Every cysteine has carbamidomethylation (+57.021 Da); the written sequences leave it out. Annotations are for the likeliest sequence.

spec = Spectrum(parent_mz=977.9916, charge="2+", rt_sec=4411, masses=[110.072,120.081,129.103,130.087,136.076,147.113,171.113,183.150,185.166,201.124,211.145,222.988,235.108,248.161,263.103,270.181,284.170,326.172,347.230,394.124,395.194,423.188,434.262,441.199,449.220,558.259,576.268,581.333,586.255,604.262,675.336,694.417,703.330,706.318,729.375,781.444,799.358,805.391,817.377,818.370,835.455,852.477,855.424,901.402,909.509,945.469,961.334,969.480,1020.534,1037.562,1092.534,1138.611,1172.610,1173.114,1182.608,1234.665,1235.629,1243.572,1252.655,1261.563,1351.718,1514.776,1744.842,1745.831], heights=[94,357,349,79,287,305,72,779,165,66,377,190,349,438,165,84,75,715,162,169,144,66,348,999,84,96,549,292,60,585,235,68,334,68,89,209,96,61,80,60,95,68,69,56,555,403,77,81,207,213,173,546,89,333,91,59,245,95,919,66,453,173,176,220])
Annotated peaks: immonium F = 120.08, y(1)-H2O = 129.10, y(1)-NH3 = 130.09, immonium Y = 136.08, y(1) = 147.11, a(2) = 183.15, internal SL = 201.12, b(2) = 211.15, internal FS = 235.11, y(2) = 248.16, b(3) = 326.17, y(3) = 347.23, internal DDY = 394.12, b(4)-H2O = 423.19, y(4) = 434.26, b(4) = 441.20, a(5) = 576.27, y(5) = 581.33, b(5)-H2O = 586.26, b(5) = 604.26, a(6) = 675.34, y(6) = 694.42, b(6) = 703.33, y(7) = 781.44, b(7)-H2O = 799.36, b(7) = 817.38, y(8)-NH3 = 835.46, y(8) = 852.48, b(8)-NH3 = 901.40, y(9) = 909.51, prec-NH3 2+ = 969.48, y(10)-NH3 = 1020.53, y(10) = 1037.56, y(11) = 1138.61, y(12)-NH3 = 1235.63, b(12)-H2O = 1243.57, y(12) = 1252.66, b(12) = 1261.56, y(13) = 1351.72, y(14) = 1514.78, y(16) = 1744.84, y(16) isotope = 1745.83
First choice: PLDDYVNTQGASLFSVTK (secure, 99%)
Formula: C87H135N21O30
Precursor mass error: +0.1 ppm
Explained intensity: 82%
Cleavages seen: 16 of 17
Protein match: Plasminogen (PLG, P00747)
Residues: 21-38
Observed mass: 1953.969 Da
Order not fixed by the main ion series: P1-L2

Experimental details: Sample organism: Homo sapiens. Conditions of this sample: material: liver tissue; method: LC-MS/MS, Q Exactive HF. Fragmentation = HCD.